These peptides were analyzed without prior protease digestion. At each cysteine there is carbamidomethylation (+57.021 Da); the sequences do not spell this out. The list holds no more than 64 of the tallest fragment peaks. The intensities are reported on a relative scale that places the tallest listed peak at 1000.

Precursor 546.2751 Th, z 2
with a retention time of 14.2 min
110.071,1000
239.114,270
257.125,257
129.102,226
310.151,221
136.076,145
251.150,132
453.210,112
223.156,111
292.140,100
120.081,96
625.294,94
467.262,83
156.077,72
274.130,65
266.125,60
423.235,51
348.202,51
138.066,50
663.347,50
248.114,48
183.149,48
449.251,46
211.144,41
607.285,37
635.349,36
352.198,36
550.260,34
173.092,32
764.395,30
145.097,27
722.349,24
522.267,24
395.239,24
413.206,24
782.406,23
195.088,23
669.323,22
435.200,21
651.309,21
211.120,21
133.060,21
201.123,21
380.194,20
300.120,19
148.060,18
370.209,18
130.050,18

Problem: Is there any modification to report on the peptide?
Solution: None.

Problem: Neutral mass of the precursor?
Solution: By the relation M = (m/z − 1.00728) × 2, M is 1090.536 Da.

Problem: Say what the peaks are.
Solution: 257.125 -> y2+ +HT | 370.209 -> y3+ +L | 467.262 -> y4+ +P | 669.323 -> y6+ +SD | 782.406 -> y7+ +L | 173.092 -> b2+ +AT | 310.151 -> b3+ +H | 423.235 -> b4+ +L | 625.294 -> b6+ +SD | 722.349 -> b7+ +P | 239.114 -> y2-H2O+ | 352.198 -> y3-H2O+ | 449.251 -> y4-H2O+ | 651.309 -> y6-H2O+ | 764.395 -> y7-H2O+ | 292.140 -> b3-H2O+ | 607.285 -> b6-H2O+ | 145.097 -> a2+ | 395.239 -> a4+ | 183.149 -> int(PL-CO) | 201.123 -> int(LS) | 211.144 -> int(PL) | 223.156 -> int(HL-CO) | 251.150 -> int(HL) | 300.120 -> int(SDP) | 348.202 -> int(PLH) | 413.206 -> int(LSDP) | 453.210 -> int(HLSD) | 110.071 -> imm H

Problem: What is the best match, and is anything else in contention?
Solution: ATHLSDPLHT
Estimated probability: 0.99
Next best: -

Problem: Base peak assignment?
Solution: m/z 110.071, ion imm H, the immonium ion of histidine.

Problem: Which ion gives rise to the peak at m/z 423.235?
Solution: The ion observed at m/z 423.235 is b4+. It represents the first 4 residues (ATHL), charge 1+.